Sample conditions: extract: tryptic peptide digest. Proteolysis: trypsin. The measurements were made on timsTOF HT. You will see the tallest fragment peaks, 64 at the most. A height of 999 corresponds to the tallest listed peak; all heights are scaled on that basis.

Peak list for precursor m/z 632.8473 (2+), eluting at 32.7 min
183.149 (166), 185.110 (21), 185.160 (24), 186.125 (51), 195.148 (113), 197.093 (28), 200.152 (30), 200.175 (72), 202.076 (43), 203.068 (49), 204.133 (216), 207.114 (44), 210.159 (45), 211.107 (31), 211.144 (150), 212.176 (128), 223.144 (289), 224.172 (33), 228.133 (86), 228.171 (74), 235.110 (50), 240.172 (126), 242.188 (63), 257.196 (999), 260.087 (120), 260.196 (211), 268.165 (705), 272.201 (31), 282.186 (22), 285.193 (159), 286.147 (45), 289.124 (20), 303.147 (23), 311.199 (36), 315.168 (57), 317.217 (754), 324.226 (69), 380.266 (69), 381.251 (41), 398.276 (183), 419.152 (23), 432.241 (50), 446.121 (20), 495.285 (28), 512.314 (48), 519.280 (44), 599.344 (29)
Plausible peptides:
  (cam)-KVLNSFSDGLK (0.60)
  K(cam)VLNSFSDGLK (0.25)
Precursor neutral mass: 1263.680 Da
Ion assignments, taking the likeliest candidate: a2+ 257.196, y3+ 317.217, b2-NH3+ 268.165, y2+ 260.196, b3+ 398.276, b2+ 285.193, internal SDG 260.087, internal LN 228.133, b3-H2O+ 380.266, y2-H2O+ 242.188, internal LNS 315.168, b1+ 186.125, y4+ 432.241, internal SD 203.068, b4+ 512.314, y5+ 519.280, b3-NH3+ 381.251, b5+ 599.344, b4-NH3+ 495.285